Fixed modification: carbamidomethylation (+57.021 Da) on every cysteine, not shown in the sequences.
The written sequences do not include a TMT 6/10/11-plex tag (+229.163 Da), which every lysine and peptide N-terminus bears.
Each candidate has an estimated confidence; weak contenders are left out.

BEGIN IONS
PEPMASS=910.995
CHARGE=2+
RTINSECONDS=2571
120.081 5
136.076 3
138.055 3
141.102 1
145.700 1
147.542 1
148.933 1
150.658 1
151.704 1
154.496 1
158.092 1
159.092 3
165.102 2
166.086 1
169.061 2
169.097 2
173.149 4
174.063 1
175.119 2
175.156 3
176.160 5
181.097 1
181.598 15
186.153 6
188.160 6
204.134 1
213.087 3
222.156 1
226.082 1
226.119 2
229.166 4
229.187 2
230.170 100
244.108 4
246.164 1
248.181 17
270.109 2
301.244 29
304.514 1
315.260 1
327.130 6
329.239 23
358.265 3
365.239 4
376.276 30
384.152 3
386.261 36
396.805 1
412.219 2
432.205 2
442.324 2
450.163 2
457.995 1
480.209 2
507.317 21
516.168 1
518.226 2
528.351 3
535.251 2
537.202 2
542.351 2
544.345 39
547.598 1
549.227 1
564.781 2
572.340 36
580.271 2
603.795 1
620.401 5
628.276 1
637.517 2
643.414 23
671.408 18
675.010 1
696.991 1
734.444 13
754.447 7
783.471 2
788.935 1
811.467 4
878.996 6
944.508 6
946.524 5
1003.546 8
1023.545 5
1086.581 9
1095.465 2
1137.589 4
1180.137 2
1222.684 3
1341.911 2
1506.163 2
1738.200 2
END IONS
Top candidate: VGWVM(ox)GPDNIMK 99%
Molecular formula: C76[13C]8H135N17[15N]2O21S2
Calculated mass: 1819.9730 Da
Explained intensity: 73%
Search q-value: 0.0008
Protein match: Kynurenine--oxoglutarate transaminase 1 (Kyat1, Q08415)
Location: 256-267
Order not shown by the fragments: P7-D8
Interpreted peaks: 376.28 y1, 507.32 y2, 620.40 y3, 734.44 y4, 946.52 y6, 1003.55 y7, 329.24 b1, 386.26 b2, 572.34 b3, 671.41 b4, 1086.58 y8-64, 754.45 b5-64, 811.47 b6-64, 1023.55 b8-64, 1137.59 b9-64, 301.24 a1, 358.27 a2, 544.35 a3, 643.41 a4, 879.00 precursor-64^2+, 213.09 PD internal, 244.11 GW internal, 270.11 GPD internal, 327.13 PDN internal, 384.15 GPDN internal, 159.09 immonium W, 230.17 tag ion

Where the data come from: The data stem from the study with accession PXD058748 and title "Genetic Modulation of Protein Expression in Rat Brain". Material from Rattus norvegicus was analysed. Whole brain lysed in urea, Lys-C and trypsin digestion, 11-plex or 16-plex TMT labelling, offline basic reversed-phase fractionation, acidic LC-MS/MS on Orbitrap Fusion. Experimental condition: material: whole brain. Proteins were proteolysed with trypsin. Mass spectrometer Orbitrap Fusion, fragmentation HCD.